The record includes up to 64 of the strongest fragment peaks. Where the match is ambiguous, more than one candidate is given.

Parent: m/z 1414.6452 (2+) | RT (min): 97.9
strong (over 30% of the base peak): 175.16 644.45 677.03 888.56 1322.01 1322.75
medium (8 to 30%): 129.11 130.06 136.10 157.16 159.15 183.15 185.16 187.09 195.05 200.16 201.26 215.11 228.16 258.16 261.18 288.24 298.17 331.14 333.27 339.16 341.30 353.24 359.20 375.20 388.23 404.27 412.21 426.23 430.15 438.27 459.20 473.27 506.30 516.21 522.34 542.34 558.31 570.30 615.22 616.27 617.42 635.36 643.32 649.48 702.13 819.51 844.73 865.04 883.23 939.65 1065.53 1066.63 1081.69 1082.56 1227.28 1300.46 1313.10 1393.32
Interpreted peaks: 136.10 imm. Y; 157.16 y1-H2O; 159.15 a2; 175.16 y1; 187.09 b2; 258.16 b3; 331.14 a4; 341.30 b4-H2O; 359.20 b4; 375.20 y3; 412.21 b5-H2O; 430.15 b5; 522.34 y4; 558.31 b6; 635.36 y5; 844.73 y14 2+; 1081.69 y9; 1322.01 y23 2+
First choice: ADATAQFGYESGYDRDTMLTLFAER (confidence 90%)
PTMs: none
Calculated mass: 2827.2759 Da
Backbone bonds with an ion: 11 of 24
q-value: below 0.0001
Neutral mass: 2827.276 Da
Order not fixed by the main ion series: A1-D2, F7-S11, G12-D16, T17-T20, A23-E24

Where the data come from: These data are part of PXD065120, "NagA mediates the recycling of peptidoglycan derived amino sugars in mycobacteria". In terms of species, the sample is from Mycolicibacterium smegmatis. Recorded for this sample: material: whole cells; medium: Middlebrook 7H9; time: mid-exponential phase (OD600 0.8); genotype: wild type. Digestion of the proteins employed trypsin. Spectrometer: Orbitrap Fusion. Fragment tolerance: 0.5 m/z.